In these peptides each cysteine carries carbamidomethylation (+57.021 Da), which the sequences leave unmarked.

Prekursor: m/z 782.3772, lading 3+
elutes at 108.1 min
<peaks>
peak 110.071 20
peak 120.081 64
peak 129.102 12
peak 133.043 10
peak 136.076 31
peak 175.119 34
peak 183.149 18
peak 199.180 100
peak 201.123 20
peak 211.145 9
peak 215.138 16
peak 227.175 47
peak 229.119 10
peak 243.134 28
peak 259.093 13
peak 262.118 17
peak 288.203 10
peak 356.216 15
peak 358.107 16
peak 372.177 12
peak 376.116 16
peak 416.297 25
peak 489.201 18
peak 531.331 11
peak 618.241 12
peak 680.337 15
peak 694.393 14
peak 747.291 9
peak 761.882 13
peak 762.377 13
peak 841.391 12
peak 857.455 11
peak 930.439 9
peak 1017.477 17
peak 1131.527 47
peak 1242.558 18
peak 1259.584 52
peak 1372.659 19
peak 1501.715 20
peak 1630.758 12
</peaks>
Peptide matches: {"ILEMDIEEIQNCYYDKLR": 0.99}
Modifications: only the fixed ones | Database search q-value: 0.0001 | Measured neutral mass: 2344.110 Da | Stretches of unproven order: M4-I6
Peaks accounted for: 199.180 (a2) | 1259.584 (y9) | 227.175 (b2) | 1131.527 (y8) | 175.119 (y1) | 136.076 (immonium Y) | 243.134 (internal LE) | 416.297 (y3) | 201.123 (internal DI-CO) | 1501.715 (y11) | 1372.659 (y10) | 1242.558 (y9-NH3) | 489.201 (internal LEMD) | 1017.477 (y7) | 358.107 (internal EMD-H2O) | 376.116 (internal EMD) | 215.138 (internal LE-CO) | 356.216 (b3) | 694.393 (y5) | 259.093 (internal EE) | 372.177 (internal IEE) | 1630.758 (y12) | 531.331 (y4) | 857.455 (y6) | 229.119 (internal DI) | 288.203 (y2) | 133.043 (immonium C(cam))

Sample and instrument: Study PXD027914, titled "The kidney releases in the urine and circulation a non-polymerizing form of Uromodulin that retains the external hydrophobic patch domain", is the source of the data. Sample from Homo sapiens. Experimental condition: material: urine; method: Orbitrap Exploris 480, FAIMS 3 compensation voltages, 180 min gradient. Digestion: trypsin. Fragmentation was carried out by HCD.